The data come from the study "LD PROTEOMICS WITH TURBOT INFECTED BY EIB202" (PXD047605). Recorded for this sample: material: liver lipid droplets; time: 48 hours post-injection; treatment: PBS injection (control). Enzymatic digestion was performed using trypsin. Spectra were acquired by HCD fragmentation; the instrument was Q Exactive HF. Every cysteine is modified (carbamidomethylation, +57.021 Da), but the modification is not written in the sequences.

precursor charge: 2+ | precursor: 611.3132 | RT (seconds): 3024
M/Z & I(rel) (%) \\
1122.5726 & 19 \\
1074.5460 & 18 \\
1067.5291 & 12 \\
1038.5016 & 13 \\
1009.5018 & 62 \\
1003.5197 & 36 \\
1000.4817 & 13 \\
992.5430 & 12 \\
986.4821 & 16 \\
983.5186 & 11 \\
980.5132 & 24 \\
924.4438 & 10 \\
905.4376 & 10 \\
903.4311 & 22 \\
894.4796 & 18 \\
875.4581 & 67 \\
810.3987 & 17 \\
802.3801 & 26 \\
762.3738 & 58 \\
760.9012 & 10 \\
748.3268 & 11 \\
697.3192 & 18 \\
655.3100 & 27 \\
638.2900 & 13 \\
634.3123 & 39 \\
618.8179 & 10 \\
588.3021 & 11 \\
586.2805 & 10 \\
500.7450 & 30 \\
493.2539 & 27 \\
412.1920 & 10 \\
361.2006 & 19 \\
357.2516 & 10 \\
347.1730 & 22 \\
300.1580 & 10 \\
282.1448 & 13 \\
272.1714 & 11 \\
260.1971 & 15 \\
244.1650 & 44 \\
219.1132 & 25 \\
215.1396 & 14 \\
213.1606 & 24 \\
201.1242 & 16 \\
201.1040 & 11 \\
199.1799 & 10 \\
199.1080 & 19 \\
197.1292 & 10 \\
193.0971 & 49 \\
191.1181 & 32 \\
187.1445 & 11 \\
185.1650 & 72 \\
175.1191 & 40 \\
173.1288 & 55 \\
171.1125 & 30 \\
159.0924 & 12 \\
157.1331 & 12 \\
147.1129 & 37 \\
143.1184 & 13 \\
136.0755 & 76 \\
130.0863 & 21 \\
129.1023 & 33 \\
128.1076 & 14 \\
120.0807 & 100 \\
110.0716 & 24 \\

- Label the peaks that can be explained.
    120.0807 imm F
  159.0924 imm W
  175.1191 y1
  191.1181 a2
  201.1040 b2-H2O
  219.1132 b2
  347.1730 b3
  361.2006 y2
  634.3123 y4
  762.3738 y5
  875.4581 y6
  986.4821 y7-NH3
  1003.5197 y7
  1074.5460 y8

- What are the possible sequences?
  FAQLQCLWR, probability 99%